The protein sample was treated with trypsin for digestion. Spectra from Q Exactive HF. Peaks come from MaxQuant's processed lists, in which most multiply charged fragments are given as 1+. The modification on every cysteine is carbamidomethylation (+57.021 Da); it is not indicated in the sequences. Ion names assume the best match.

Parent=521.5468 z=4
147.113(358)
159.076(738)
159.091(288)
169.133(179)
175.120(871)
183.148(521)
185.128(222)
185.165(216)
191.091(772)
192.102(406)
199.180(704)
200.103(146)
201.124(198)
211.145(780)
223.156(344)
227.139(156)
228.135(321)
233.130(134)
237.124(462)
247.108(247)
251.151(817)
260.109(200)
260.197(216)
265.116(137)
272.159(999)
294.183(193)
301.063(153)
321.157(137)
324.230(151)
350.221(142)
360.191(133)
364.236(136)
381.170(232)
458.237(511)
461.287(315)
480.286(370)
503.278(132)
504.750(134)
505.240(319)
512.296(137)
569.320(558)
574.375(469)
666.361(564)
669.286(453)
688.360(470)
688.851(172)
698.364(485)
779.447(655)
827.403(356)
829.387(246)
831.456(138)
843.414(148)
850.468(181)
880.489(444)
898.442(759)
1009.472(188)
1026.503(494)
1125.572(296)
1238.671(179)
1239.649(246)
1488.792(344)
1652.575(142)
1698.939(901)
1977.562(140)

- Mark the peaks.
  175.12,y1 +R
512.30,y4 +HVT
569.32,y5 +G
698.36,y6 +E
827.40,y7 +E
898.44,y8 +A
1026.50,y9 +Q
1125.57,y10 +V
688.36,y12^2+ +HL
1488.79,y13 +L
1698.94,y15 +PL
159.08,b2 +SA
272.16,b3 +L
1009.47,y9-NH3
504.75,y9-H2O^2+
505.24,y9-NH3^2+
324.23,int LLP
350.22,int HLV
364.24,int LLH
461.29,int PLLH
574.38,int PLLHL

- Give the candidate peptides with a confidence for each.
  * SALLPLLHLVQAEEGHVTR (prob. 0.99)

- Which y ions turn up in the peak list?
  y1, y4, y5, y6, y7, y8, y9, y10, y12, y13 and y15.

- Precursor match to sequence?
  Theoretical m/z = 521.5469, thus error = -0.2 ppm.

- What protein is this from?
  NADH-quinone oxidoreductase subunit E (nuoE, A0ABY3Z3H9), residues 40 to 58.

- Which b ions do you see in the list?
  b2 and b3.